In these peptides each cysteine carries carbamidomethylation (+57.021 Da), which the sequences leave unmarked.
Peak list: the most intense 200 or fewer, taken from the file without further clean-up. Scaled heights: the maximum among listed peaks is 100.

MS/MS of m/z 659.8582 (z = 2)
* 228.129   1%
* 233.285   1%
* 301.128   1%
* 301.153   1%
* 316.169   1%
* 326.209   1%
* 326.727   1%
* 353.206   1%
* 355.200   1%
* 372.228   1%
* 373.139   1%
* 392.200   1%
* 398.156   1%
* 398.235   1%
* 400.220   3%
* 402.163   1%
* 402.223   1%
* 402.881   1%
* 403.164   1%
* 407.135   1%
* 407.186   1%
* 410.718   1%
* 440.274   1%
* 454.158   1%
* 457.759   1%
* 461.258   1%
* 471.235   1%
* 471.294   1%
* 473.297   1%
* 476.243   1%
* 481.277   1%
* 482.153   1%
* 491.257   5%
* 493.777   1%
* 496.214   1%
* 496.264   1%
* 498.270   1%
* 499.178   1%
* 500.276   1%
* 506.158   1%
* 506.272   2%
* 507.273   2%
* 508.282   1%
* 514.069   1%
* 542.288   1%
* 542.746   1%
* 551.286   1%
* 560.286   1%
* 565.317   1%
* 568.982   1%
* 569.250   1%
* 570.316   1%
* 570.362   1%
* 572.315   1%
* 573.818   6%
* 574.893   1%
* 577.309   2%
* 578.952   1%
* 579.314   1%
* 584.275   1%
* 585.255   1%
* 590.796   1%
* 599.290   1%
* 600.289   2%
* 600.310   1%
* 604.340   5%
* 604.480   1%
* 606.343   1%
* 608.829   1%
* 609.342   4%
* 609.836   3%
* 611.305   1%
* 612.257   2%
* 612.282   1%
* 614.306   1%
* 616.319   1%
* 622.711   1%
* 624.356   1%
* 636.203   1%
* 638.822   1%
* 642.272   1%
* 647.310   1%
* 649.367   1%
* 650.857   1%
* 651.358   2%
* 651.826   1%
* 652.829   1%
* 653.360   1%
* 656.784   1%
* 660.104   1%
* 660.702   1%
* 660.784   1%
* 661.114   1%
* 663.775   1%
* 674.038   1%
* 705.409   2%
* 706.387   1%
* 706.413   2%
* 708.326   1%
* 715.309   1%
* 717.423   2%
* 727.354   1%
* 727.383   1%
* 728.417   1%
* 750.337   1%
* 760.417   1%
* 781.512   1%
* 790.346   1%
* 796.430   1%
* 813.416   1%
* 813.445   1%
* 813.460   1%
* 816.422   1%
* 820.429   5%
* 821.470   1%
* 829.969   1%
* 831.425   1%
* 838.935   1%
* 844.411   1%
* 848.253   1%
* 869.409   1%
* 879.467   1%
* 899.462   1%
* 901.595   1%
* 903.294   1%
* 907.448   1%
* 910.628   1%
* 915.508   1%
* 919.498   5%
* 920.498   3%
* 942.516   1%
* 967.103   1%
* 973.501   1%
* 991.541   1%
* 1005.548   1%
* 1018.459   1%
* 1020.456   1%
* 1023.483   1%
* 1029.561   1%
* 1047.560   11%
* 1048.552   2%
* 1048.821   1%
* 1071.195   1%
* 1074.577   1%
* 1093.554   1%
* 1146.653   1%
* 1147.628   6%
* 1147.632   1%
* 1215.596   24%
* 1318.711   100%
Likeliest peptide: TAVGAVDKAPYAR
Assignment confidence: 0.99
Modifications: none | Formula: C58H95N17O18 | Calculated monoisotopic mass: 1317.7041 Da | Precursor mass error: -1.7 ppm | Matched intensity: 57% | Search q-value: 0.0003 | Protein match: 23S rRNA Gm2251 methyltransferase (CCNA_01297, A0A0H3C674) | Observed mass: 1317.702 Da | Order taken from the database: G4-A5, P10-R13
Interpreted peaks:
353.206 y6(2+)
400.220 b5
410.718 y7(2+)
481.277 b6-H2O
506.272 y4
560.286 y5-NH3
573.818 y11(2+)
577.309 y5
609.342 y12(2+)
650.857 precursor-H2O(2+)
705.409 y6
796.430 b9-NH3
813.445 b9
820.429 y7
919.498 y8
920.498 y8 isotope
973.501 y9-NH3
1029.561 y10-H2O
1047.560 y10
1318.711 precursor

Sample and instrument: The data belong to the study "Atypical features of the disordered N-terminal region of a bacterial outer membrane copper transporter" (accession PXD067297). Sample species: Caulobacter vibrioides NA1000. The sample: strain: NA1000; medium: PYE. For digestion, trypsin was used. Mass spectrometer used: timsTOF Pro.